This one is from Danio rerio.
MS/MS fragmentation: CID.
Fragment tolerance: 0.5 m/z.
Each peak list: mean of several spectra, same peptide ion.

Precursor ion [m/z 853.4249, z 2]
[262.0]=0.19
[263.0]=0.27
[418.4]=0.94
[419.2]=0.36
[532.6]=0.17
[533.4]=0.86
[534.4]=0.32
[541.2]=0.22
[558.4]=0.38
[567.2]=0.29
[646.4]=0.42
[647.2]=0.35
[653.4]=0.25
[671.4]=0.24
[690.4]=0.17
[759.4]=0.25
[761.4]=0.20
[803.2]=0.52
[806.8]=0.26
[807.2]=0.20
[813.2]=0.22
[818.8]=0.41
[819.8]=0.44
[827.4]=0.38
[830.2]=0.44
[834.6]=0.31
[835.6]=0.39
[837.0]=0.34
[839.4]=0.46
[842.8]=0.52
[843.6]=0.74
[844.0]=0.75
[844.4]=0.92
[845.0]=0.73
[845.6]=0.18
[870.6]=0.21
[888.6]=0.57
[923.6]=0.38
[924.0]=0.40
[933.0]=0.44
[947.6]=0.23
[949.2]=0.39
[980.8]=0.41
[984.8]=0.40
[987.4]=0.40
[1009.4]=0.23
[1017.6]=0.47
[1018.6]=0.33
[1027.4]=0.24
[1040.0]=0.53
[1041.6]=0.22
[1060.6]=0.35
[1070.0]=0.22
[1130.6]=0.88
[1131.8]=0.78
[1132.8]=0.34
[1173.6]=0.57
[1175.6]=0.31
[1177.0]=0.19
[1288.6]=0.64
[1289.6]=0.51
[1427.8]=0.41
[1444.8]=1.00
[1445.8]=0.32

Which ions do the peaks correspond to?
b13 at 1444.8; y4 at 418.4; prec-H2O 2+ at 844.4; y10 at 1130.6; y5 at 533.4; b11 at 1288.6; y8 at 888.6; b10 at 1173.6; b11 M+1 at 1289.6; y9 at 1017.6; y6 at 646.4; b5-H2O at 558.4; y4 M+1 at 419.2; b9 at 1060.6; y9 M+1 at 1018.6; b13 M+1 at 1445.8; y5 M+1 at 534.4; y7 at 759.4; b6-H2O at 671.4; b8 at 947.6; y8-H2O at 870.6; y2 at 262.0

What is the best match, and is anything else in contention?
#1 SC[+57.0215]QTVLEEILDGVSR (firm, 99%)

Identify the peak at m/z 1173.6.
For m/z 1173.6, the assignment is b10: the first 10 residues (SCQTVLEEIL), charge 1+.